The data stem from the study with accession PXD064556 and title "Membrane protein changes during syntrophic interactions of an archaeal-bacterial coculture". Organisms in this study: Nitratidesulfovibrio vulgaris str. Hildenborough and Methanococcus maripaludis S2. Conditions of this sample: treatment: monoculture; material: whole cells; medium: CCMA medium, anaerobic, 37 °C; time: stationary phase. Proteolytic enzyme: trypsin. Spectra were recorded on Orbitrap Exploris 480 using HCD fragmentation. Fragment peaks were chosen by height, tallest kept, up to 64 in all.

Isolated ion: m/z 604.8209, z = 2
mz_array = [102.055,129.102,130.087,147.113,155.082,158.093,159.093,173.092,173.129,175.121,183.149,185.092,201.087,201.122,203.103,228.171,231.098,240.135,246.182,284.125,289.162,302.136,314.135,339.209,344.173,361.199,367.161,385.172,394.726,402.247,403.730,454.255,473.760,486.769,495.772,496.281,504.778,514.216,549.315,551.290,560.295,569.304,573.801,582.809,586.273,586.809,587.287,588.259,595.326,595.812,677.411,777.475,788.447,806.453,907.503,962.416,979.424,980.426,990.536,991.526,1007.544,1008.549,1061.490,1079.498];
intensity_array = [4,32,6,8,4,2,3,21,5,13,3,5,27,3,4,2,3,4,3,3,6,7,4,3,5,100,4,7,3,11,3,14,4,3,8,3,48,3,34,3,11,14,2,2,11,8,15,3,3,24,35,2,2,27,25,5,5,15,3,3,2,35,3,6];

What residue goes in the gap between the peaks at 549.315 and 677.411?
The residue mass of lysine (K) is 128.095, which matches the gap of 128.096.

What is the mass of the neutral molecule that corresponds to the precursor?
Multiplying (m/z − 1.00728) by 2 gives a neutral mass of 1207.627 Da.

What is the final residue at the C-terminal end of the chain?
Arginine, symbol R.

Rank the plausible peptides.
AETTEKFLNR
Chance of being right: 99%

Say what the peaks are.
y1 +R at 175.12, y2 +N at 289.16, y3 +L at 402.25, y4 +F at 549.32, y5 +K at 677.41, y5 2+ at 339.21, y6 +E at 806.45, y6 2+ at 403.73, y7 +T at 907.50, y7 2+ at 454.26, y8 +T at 1008.55, y8 2+ at 504.78, y9 2+ +E at 569.30, b2 +AE at 201.09, b3 +T at 302.14, y1-NH3 at 158.09, y6-H2O at 788.45, y6-H2O 2+ at 394.73, y8-H2O at 990.54, y8-NH3 at 991.53, y8-H2O 2+ at 495.77, y9-H2O 2+ at 560.30, b3-H2O at 284.13, b4-H2O at 385.17, b5-H2O at 514.22, a2 at 173.09, p-H2O 2+ at 595.81, internal TT-H2O at 185.09, internal TT at 203.10, internal ET at 231.10, Imm-E at 102.06

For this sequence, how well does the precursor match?
Compared with the calculated m/z (604.8171), the error amounts to +6.2 ppm.

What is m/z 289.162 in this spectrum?
At m/z 289.162: y2, corresponding to the last 2 residues (NR), charge 1+.

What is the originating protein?
Methyl-coenzyme M reductase I, protein D (mcrD, Q6LWZ8, Methanococcus maripaludis), residues 14 to 23.